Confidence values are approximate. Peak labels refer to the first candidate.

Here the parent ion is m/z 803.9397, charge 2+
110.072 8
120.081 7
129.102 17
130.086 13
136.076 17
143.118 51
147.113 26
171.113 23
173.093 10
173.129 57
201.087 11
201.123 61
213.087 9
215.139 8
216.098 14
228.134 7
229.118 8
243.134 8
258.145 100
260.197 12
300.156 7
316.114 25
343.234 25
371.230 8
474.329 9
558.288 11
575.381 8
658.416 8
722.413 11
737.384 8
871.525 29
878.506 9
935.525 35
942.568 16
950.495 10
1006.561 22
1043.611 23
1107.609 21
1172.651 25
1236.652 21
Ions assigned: 147.113 -> y1, 260.197 -> y2, 474.329 -> y4, 575.381 -> y5, 722.413 -> y6, 878.506 -> y8, 935.525 -> y9, 1006.561 -> y10, 1107.609 -> y11, 1236.652 -> y12, 201.123 -> b2, 258.145 -> b3, 371.230 -> b4, 129.102 -> y1-H2O, 130.086 -> y1-NH3, 658.416 -> y6-CH4SO, 871.525 -> y9-CH4SO, 942.568 -> y10-CH4SO, 1043.611 -> y11-CH4SO, 1172.651 -> y12-CH4SO, 173.129 -> a2, 343.234 -> a4, 143.118 -> internal LG-CO, 171.113 -> internal LG, 173.093 -> internal TA, 215.139 -> internal TL, 243.134 -> internal IE, 300.156 -> internal GIE
Best candidate: SLGIETAGGVM[Oxidation]TTLIK
Confidence in the match: 0.99
Mods: oxidation on M11; Monoisotopic mass: 1605.8648 Da; Neutral mass: 1605.865 Da; Specificity: one end was not made by the enzyme; Stretches of unproven order: S1-L2, G9-V10, T13-L14

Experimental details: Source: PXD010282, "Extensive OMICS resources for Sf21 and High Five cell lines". Species listed for the study: Spodoptera frugiperda and Trichoplusia ni. Experimental condition: strain: Sf21; material: cells; extract: tryptic peptides, high pH reversed-phase prefractionated; method: MaxQuant Andromeda peak list, HCD FTMS. Enzyme: trypsin. The peak lists were processed by MaxQuant, which moves fragments of known charge to their 1+ m/z.